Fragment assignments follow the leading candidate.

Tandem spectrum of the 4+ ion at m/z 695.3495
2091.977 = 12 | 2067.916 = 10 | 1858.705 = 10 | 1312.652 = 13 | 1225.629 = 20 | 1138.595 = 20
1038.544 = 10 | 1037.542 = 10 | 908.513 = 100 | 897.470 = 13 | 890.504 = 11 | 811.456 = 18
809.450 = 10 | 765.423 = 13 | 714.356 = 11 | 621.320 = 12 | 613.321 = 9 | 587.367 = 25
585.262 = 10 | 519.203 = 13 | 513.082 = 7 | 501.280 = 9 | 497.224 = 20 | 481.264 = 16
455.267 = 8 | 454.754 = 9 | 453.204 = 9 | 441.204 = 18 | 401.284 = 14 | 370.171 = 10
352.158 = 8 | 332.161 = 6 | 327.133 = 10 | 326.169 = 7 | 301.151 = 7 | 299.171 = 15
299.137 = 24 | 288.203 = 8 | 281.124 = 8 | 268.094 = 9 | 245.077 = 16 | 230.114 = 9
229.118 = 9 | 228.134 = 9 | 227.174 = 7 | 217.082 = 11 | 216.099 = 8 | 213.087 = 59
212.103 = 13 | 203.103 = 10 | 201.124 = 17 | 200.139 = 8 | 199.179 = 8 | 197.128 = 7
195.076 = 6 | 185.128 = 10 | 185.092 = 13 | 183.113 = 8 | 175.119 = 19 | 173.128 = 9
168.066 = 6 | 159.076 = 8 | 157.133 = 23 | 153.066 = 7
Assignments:
* 175.119 = y1 +R
* 288.203 = y2 +I
* 401.284 = y3 +L
* 587.367 = y4 +W
* 811.456 = y6 +SH
* 908.513 = y7 +P
* 454.754 = y7++
* 1037.542 = y8 +E
* 1138.595 = y9 +T
* 1225.629 = y10 +S
* 613.321 = y10++
* 1312.652 = y11 +S
* 185.128 = b2 +AI
* 897.470 = b9
* 890.504 = y7-H2O
* 197.128 = b4-NH3++
* 765.423 = b8-H2O
* 157.133 = a2
* 281.124 = internal PNS-H2O
* 299.137 = internal PNS
* 326.169 = internal PDL
* 370.171 = internal PNSA
* 585.262 = internal PNSATN
* 1038.544 = y8 M+1
Matches: {"AIKPNSATNPDLDESSTEPSHWLIR": "99%"}
Modified residues: none; Formula: C120H188N34O42; Backbone bonds with an ion: 12 of 24; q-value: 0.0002; Precursor neutral mass: 2777.369 Da; Termini: one end was not made by the enzyme; Residues the ladder does not order: A1-I2, K3-N9, P10-E14, S20-H21

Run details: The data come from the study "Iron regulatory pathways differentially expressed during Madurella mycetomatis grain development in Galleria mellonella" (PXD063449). Taxonomy: Madurella mycetomatis. Experimental condition: strain: MM55; material: mycelia; treatment: iron limitation; time: 7 days; medium: iron-deplete yeast nitrogen base with glucose and glutamine, pH 6.5; extract: SDS lysate, FASP tryptic digest. Protease: trypsin. Instrument used: Q Exactive. Fragmentation used: HCD.